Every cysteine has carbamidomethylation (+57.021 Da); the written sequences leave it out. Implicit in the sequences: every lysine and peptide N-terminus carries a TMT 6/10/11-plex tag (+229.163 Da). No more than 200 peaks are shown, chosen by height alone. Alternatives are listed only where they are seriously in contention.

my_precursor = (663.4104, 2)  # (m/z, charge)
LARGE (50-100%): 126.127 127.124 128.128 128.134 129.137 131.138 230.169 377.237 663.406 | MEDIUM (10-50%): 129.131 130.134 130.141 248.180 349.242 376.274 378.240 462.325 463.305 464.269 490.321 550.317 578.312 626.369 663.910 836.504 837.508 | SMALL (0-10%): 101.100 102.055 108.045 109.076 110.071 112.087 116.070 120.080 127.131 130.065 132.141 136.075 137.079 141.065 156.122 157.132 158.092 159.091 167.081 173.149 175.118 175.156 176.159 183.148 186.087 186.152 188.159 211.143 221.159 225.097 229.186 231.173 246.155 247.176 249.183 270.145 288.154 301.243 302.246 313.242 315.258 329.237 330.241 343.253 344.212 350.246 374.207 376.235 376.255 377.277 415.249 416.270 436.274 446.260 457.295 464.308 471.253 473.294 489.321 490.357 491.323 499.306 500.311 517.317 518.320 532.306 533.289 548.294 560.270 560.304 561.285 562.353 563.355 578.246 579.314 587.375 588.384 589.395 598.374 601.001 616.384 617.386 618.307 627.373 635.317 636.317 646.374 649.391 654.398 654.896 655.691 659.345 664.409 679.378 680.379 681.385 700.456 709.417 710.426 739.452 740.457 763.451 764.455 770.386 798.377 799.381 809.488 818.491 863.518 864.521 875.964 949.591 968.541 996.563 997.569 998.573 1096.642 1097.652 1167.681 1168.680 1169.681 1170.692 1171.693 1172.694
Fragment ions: {"120.080": "immonium F", "126.127": "reporter", "127.124": "reporter", "127.131": "reporter", "128.128": "reporter", "128.134": "reporter", "129.131": "reporter", "129.137": "reporter", "130.134": "reporter", "130.141": "reporter", "131.138": "reporter", "132.141": "reporter isotope", "136.075": "immonium Y", "137.079": "immonium Y isotope", "183.148": "internal-IP-CO", "211.143": "internal-IP", "230.169": "intact tag", "231.173": "intact tag isotope", "349.242": "a1", "350.246": "a1 isotope", "374.207": "internal-PLY", "376.274": "y1", "377.237": "b1", "377.277": "y1 isotope", "378.240": "b1 isotope", "462.325": "a2", "463.305": "y2", "464.308": "y2 isotope", "490.321": "b2", "491.323": "b2 isotope", "587.375": "b3", "626.369": "y3", "627.373": "y3 isotope", "700.456": "b4", "739.452": "y4", "740.457": "y4 isotope", "818.491": "y5-H2O", "836.504": "y5", "837.508": "y5 isotope", "863.518": "b5", "864.521": "b5 isotope", "949.591": "y6"}
Interpretation: FIPLYSK - 0.99
Chemical formula: C60[13C]8H106N10[15N]2O14
Backbone bonds with an ion: 6 of 6
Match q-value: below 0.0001
Organism: Mus musculus
Neutral mass: 1324.806 Da
Stretches of unproven order: none

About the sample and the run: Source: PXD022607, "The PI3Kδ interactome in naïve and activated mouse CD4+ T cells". The analysed material came from Mus musculus. Sample conditions: material: CD4+ T cell blasts; extract: streptavidin affinity purification; mixed: p110δ-AviTag vs control pull-down, unstimulated vs TCR-stimulated. Cleaved with trypsin. Setup: Q Exactive Plus, HCD.